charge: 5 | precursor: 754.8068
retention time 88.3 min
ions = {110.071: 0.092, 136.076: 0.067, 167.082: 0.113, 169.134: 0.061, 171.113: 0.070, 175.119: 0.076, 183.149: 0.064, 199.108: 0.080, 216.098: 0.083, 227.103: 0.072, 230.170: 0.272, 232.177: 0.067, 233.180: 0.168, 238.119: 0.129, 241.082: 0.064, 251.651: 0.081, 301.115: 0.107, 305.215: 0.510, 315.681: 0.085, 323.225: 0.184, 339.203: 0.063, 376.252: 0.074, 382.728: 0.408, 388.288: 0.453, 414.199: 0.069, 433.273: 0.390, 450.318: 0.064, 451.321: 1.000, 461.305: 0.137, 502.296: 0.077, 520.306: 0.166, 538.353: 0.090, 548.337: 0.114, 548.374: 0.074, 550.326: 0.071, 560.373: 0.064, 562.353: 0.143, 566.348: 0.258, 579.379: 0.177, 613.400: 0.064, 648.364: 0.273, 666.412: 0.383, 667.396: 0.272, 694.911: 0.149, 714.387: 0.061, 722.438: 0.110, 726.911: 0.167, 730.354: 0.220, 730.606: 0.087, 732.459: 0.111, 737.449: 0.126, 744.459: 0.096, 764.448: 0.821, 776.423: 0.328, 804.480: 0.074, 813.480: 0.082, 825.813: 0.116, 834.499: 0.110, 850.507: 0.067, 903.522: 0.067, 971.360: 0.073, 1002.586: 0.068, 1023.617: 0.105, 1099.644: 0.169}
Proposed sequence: (tmtpro)-QSQQPM(ox)K(tmtpro)PIS(ph)PVK(tmtpro)DPVS(ph)PASQK(tmtpro) (almost certain, 99%)
Elemental formula: C135[13C]28H275N33[15N]8O52P2S
Calculated monoisotopic mass: 3769.0033 Da
Error: -1.5 ppm
Bonds covered: 10 of 21
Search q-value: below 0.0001
Source protein: TP53-binding protein 1 (TP53BP1, Q12888)
Species: Homo sapiens
Residues the ladder does not order: P5-K7, P8-S17
Fragment assignments:
  451.321 y1 +K(tmtpro)
  579.379 y2 +Q
  666.412 y3 +S
  737.449 y4 +A
  834.499 y5 +P
  433.273 b1 +(tmtpro)-Q
  520.306 b2 +S
  648.364 b3 +Q
  776.423 b4 +Q
  726.911 b7++ +PM(ox)K(tmtpro)
  562.353 y2-NH3
  903.522 y6-H3PO4
  1002.586 y7-H3PO4
  1099.644 y8-H3PO4
  550.326 y8-H3PO4++
  502.296 b2-H2O
  744.459 internal-PVK(tmtpro)D
  305.215 cleaved tag

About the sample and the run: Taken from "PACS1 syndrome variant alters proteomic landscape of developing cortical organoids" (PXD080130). The origin of the sample is Homo sapiens. The sample: material: cortical organoids. The sample was digested using trypsin. Instrument: Orbitrap Fusion Lumos; fragmentation: HCD.